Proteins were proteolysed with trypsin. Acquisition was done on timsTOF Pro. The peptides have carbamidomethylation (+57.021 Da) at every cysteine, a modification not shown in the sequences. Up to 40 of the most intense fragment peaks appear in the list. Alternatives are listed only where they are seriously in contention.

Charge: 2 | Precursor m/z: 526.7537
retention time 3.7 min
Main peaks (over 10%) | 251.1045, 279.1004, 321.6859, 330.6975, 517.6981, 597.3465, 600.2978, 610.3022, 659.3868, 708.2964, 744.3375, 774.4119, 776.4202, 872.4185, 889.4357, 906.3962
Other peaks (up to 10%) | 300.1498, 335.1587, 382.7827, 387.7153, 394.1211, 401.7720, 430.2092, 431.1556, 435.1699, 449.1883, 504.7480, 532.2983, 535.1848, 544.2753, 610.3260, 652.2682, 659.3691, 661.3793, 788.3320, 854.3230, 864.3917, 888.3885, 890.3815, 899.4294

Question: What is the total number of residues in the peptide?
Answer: Number of residues: 9.

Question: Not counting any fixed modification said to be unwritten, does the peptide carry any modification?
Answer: No modification to report.

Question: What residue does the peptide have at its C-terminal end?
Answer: K, lysine.

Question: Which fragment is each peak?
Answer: 659.3868: y(6) | 774.4119: y(7) +D | 387.7153: y(7)(2+) | 889.4357: y(8) +D | 279.1004: b(2) +YD | 394.1211: b(3) +D | 708.2964: b(6) +TRG | 906.3962: b(8) +PT | 321.6859: y(6)-17(2+) | 872.4185: y(8)-17 | 788.3320: b(7)-17 | 888.3885: b(8)-18 | 251.1045: a(2)

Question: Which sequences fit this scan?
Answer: YDDTRGPTK (0.99)

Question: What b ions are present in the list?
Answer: b2, b3, b6 and b8.

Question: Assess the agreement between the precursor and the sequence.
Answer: Calculated m/z: 526.7540; error: -0.6 ppm.

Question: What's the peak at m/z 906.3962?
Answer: m/z 906.3962 corresponds to b(8), i.e. the first 8 residues (YDDTRGPT), charge 1+.

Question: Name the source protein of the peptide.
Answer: Glutamate dehydrogenase (BruAb1_0222, Q57FF3), residues 61 to 69.